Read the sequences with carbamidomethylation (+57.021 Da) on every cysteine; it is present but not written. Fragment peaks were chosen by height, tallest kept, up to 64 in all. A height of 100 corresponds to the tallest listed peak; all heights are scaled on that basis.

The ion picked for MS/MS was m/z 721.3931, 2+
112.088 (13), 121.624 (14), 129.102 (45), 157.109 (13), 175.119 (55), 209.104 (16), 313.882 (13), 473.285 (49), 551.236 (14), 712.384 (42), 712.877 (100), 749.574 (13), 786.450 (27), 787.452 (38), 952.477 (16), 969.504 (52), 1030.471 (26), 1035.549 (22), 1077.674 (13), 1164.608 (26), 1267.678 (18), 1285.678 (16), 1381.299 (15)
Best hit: RTGPSLLEDQVAR
Confidence in the match: probable
Molecular formula: C60H104N20O21 | Calculated mass: 1440.7685 Da | Precursor mass error: +2.2 ppm | Cleavages seen: 3 of 12 | Protein: Catalase (ASPBRDRAFT_130627, A0A1L9UD77) | Species: Aspergillus brasiliensis | Measured neutral mass: 1440.772 Da | Residues whose order the peaks leave open: T2-D9, Q10-A12
Ions assigned: precursor-NH3++ = 712.88; y1 = 175.12; b9 = 969.50; y4 = 473.29; precursor-H2O++ = 712.38; b12 = 1267.68; y12 = 1285.68; b9-NH3 = 952.48; y1-H2O = 157.11; imm R-NH3 = 112.09

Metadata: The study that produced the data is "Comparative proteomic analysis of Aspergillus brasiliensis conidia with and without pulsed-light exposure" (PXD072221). Source organism: Aspergillus brasiliensis CBS 101740. Recorded for this sample: strain: CBS 101740; material: conidia; treatment: untreated control; dose: 0 J/cm2. The peptides result from digestion with trypsin. The mass spectrometer was Q Exactive HF.